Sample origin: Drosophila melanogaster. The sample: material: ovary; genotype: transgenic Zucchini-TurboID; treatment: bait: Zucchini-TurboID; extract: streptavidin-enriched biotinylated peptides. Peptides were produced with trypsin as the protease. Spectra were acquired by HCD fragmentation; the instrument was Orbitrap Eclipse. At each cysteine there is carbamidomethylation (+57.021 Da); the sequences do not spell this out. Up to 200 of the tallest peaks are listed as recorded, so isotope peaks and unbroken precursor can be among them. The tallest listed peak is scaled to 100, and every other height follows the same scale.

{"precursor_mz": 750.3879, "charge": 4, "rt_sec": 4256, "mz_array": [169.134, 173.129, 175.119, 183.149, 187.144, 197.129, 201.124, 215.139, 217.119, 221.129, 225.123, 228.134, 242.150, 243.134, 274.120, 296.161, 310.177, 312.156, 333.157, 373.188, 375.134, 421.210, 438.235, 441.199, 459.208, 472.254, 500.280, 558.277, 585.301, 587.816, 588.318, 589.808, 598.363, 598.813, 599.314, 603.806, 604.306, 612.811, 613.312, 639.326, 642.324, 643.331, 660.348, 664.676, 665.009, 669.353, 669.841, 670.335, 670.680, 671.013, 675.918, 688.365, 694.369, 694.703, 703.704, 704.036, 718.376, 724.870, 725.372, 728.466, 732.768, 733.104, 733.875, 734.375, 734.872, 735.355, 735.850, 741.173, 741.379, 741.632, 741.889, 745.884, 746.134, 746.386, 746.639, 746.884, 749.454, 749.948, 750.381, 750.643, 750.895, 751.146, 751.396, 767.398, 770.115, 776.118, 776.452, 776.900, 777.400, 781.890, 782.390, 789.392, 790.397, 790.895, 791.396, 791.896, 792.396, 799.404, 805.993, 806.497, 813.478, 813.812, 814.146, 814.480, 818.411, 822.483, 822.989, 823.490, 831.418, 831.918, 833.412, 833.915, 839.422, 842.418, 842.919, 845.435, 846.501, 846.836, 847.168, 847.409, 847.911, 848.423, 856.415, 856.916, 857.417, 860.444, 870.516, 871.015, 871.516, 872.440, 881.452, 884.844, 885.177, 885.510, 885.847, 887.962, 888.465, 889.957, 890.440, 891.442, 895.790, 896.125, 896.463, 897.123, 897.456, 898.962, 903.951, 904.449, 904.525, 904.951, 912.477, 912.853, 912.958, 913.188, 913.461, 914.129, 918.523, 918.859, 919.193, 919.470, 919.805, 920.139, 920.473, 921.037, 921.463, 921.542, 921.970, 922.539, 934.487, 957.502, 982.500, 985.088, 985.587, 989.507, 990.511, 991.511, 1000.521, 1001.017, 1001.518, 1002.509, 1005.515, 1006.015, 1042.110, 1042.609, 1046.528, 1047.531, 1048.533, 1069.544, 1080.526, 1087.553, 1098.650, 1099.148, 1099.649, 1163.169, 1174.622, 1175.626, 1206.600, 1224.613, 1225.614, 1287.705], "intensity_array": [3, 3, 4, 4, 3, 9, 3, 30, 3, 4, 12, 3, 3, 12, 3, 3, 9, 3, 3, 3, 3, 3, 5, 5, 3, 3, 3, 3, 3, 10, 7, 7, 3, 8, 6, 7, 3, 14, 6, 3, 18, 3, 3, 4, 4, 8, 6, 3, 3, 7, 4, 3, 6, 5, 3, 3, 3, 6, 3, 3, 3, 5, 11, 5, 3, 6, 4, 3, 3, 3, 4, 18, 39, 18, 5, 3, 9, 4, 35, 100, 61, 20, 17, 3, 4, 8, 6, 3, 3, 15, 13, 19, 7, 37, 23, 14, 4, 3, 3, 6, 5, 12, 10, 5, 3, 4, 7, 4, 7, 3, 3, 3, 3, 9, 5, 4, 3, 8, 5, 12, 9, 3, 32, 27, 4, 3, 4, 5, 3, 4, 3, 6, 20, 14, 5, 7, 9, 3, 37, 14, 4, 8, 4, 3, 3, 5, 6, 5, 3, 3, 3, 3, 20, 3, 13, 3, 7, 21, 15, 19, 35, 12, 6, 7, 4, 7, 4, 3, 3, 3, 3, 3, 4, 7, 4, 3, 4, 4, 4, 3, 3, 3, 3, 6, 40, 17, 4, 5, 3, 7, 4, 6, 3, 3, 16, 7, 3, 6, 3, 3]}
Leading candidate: ELAAVRTVCSHIENMIKGVTFGFQYK
Est. probability: 0.99
Share of listed intensity explained: 56%; Protein's organism: Drosophila melanogaster; Measured neutral mass: 2997.522 Da; Order not shown by the fragments: E1-L2, A4-C9, Y25-K26
Ions assigned: 310.177 y2 +YK, 438.235 y3 +Q, 585.301 y4 +F, 642.324 y5 +G, 789.392 y6 +F, 890.440 y7 +T, 989.507 y8 +V, 1046.528 y9 +G, 1174.622 y10 +K, 587.816 y10 2+, 1287.705 y11 +I, 831.418 y14 2+ +ENM, 887.962 y15 2+ +I, 895.790 y23 3+, 919.470 y24 3+ +A, 243.134 b2 +EL, 1000.521 b9, 1087.553 b10 +S, 1224.613 b11 +H, 612.811 b11 2+, 669.353 b12 2+ +I, 733.875 b13 2+ +E, 790.895 b14 2+ +N, 856.415 b15 2+ +M, 912.958 b16 2+ +I, 1005.515 b18 2+ +KG, 670.680 b18 3+, 703.704 b19 3+ +V, 421.210 y3-NH3, 225.123 b2-H2O, 296.161 b3-H2O, 822.483 b8-H2O, 1069.544 b10-H2O, 1206.600 b11-H2O, 603.806 b11-H2O 2+, 660.348 b12-H2O 2+, 724.870 b13-H2O 2+, 781.890 b14-H2O 2+, 847.409 b15-H2O 2+, 903.951 b16-H2O 2+, 215.139 a2, 745.884 parent-H2O 4+, 746.134 parent-NH3 4+, 750.381 parent 4+, 173.129 int(TV-CO), 201.124 int(TV), 242.150 int(AAV), 333.157 int(GFQ), 375.134 int(ENM), 588.318 y10 2+ 13C, 604.306 b11-H2O 2+ 13C, 613.312 b11 2+ 13C, 643.331 y5 13C, 671.013 b18 3+ 13C, 704.036 b19 3+ 13C, 725.372 b13-H2O 2+ 13C, 734.375 b13 2+ 13C, 734.872 b13 2+ 13C2, 746.386 parent-NH3 4+ 13C, 746.639 parent-NH3 4+ 13C2, 746.884 parent-NH3 4+ 13C3, 782.390 b14-H2O 2+ 13C, 790.397 y6 13C, 791.396 b14 2+ 13C, 791.896 b14 2+ 13C2, 792.396 b14 2+ 13C3, 823.490 b8-H2O 13C, 831.918 y14 2+ 13C, 847.911 b15-H2O 2+ 13C, 856.916 b15 2+ 13C, 857.417 b15 2+ 13C2, 888.465 y15 2+ 13C, 891.442 y7 13C, 896.125 y23 3+ 13C, 896.463 y23 3+ 13C2, 904.449 b16-H2O 2+ 13C, 904.951 b16-H2O 2+ 13C2, 913.461 b16 2+ 13C, 919.805 y24 3+ 13C, 920.139 y24 3+ 13C2, 920.473 y24 3+ 13C3, 990.511 y8 13C, 991.511 y8 13C2, 1001.518 b9 13C, 1006.015 b18 2+ 13C, 1047.531 y9 13C, 1048.533 y9 13C2, 1175.626 y10 13C, 1225.614 b11 13C